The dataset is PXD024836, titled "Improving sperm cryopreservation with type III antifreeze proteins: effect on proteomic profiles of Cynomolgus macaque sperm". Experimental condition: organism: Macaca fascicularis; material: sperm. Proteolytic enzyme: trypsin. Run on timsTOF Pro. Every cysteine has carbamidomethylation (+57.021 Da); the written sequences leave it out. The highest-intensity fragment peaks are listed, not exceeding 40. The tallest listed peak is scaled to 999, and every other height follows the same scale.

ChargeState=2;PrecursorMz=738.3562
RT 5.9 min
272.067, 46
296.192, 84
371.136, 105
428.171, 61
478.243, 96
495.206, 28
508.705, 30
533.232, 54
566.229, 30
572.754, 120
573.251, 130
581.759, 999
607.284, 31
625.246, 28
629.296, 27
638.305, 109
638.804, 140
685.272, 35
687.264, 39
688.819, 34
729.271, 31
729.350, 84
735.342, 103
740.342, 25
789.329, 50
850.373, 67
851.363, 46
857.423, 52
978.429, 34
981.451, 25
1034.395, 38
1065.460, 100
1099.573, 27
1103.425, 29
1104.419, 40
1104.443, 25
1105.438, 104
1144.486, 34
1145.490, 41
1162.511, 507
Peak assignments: 296.192 b3-H2O | 428.171 PSQD internal | 478.243 y4 | 533.232 y9 2+ | 572.754 y10-H2O 2+ | 573.251 y10-NH3 2+ | 581.759 y10 2+ | 607.284 y5 | 629.296 y11-H2O 2+ | 638.305 y11 2+ | 638.804 y11 2+ 13C | 685.272 PSQDQE internal | 688.819 y12 2+ | 729.350 precursor-H2O 2+ | 735.342 y6 | 850.373 y7 | 978.429 y8 | 981.451 b9-NH3 | 1065.460 y9 | 1144.486 y10-H2O | 1145.490 y10-NH3 | 1162.511 y10
Plausible peptides: {"VTIPSQDQEHGHK": 0.99}
Modified residues: none
Molecular formula: C62H98N20O22
Monoisotopic mass: 1474.7165 Da
Backbone bonds with an ion: 9 of 12
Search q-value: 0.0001
Cleavage: one end was not made by the enzyme